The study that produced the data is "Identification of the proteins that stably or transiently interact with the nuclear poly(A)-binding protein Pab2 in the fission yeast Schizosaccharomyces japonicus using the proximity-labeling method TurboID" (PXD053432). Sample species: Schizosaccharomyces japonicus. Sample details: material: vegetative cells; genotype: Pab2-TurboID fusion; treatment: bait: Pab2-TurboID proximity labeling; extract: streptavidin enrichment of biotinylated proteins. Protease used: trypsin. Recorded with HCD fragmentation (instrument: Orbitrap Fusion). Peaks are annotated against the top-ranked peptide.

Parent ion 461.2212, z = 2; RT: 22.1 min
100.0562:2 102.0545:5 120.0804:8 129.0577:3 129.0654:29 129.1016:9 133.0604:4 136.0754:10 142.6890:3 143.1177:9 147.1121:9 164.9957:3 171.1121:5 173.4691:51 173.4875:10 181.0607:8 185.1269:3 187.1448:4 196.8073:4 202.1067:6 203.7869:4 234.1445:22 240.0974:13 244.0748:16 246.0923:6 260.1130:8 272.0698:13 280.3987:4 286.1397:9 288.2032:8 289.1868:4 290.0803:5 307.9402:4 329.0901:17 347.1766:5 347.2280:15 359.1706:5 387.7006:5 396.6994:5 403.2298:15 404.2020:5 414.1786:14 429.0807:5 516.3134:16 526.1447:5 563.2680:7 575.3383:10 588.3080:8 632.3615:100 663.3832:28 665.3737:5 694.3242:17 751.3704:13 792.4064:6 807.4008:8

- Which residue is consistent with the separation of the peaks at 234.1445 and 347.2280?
  Taking the difference yields 113.0835, in agreement with leucine or isoleucine (L/I), residue mass 113.0841.

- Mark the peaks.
  147.1121 is y1, 234.1445 is y2, 347.2280 is y3, 575.3383 is y5, 632.3615 is y6, 396.6994 is y7++, 290.0803 is b2, 129.1016 is y1-H2O, 272.0698 is b2-H2O, 329.0901 is b3-H2O, 102.0545 is a1, 286.1397 is GID internal

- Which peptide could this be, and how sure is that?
  EC[Carbamidomethyl]GIDLSK
Match probability: 99%

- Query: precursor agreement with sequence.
  Error +0.6 ppm vs. calculated m/z 461.2209.

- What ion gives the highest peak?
  Assignment for m/z 632.3615: y6, i.e. the last 6 residues (GIDLSK), charge 1+.

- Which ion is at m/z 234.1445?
  The ion observed at m/z 234.1445 is y2. It represents the last 2 residues (SK), charge 1+.

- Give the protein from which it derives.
  Nucleocytoplasmic transport chaperone Srp40 (srp40, B6JZT5), residues 29 to 36.